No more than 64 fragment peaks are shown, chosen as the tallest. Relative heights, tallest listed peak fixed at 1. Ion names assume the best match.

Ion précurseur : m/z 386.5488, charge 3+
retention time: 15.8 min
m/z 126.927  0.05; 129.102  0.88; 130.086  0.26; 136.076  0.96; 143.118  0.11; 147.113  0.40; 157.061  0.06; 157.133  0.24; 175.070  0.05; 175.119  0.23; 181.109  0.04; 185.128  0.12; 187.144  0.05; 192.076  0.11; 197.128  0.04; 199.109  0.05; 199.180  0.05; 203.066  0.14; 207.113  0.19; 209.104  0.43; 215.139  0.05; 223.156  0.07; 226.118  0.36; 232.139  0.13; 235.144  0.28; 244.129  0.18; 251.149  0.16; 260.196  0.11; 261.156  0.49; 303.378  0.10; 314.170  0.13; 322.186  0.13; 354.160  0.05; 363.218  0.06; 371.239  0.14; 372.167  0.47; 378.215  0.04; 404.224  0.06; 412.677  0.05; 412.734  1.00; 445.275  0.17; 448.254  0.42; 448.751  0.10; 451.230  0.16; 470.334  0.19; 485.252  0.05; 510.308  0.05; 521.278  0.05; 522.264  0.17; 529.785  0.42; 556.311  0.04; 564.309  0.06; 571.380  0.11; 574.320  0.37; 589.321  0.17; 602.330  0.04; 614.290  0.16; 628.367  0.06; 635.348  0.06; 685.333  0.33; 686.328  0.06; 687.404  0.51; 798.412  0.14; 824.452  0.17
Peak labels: y1-H2O at 129.102; y1-NH3 at 130.086; imm Y at 136.076; y1 at 147.113; internal AI-CO at 157.133; internal AH-CO at 181.109; internal AI at 185.128; internal AH at 209.104; internal HI-CO at 223.156; a2 at 235.144; y2-NH3 at 244.129; internal HI at 251.149; y2 at 261.156; internal IEA at 314.170; internal AHI at 322.186; internal YAH at 372.167; y7-NH3++ at 404.224; y7++ at 412.734; y4 at 445.275; y8++ at 448.254; internal AHIE at 451.230; internal YAHI at 485.252; y9++ at 529.785; y5-H2O at 556.311; y5 at 574.320; y6 at 687.404
First choice: VYAHIEAINK
Posterior probability: 0.99
Calculated mass: 1156.6241 Da
Precursor mass error: +0.4 ppm
Cleavages seen: 8 of 9
Precursor neutral mass: 1156.625 Da
Residues whose order the peaks leave open: A7-I8

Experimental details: Digest: trypsin. Precursor fragmentation: HCD.